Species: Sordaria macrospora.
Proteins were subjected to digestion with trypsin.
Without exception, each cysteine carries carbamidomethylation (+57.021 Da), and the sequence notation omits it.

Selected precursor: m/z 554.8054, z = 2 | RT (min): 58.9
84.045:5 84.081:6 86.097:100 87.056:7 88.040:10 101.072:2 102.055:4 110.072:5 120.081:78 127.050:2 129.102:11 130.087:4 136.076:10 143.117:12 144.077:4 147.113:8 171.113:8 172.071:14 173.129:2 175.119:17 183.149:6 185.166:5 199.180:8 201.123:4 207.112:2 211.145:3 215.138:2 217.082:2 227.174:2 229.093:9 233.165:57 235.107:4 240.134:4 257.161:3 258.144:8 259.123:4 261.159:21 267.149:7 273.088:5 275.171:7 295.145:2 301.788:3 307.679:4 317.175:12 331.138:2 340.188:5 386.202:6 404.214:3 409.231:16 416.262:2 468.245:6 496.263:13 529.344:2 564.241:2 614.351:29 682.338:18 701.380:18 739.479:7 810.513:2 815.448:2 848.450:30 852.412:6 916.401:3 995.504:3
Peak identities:
147.113  y1
275.171  y2
404.214  y3
614.351  y5
307.679  y5++
701.380  y6
848.450  y7
261.159  b2
129.102  y1-H2O
130.087  y1-NH3
257.161  y2-H2O
258.144  y2-NH3
386.202  y3-H2O
233.165  a2
183.149  PL-CO internal
207.112  FS-CO internal
211.145  PL internal
235.107  FS internal
267.149  FF-CO internal
295.145  FF internal
340.188  PLE internal
468.245  PLEQ internal
84.045  imm. E-H2O
84.081  imm. K-NH3
86.097  imm. L/I
101.072  imm. Q
102.055  imm. E
120.081  imm. F
Potential peptides:
- LFFSPLEQK [0.99]
Chemical formula: C54H81N11O14
Intensity explained: 66%
Cleavages seen: 6 of 8
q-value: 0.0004
From protein: Methyltransferase (SMACR_08391, A0A8S8ZBC6)
Protein positions: 125-133
Precursor neutral mass: 1107.596 Da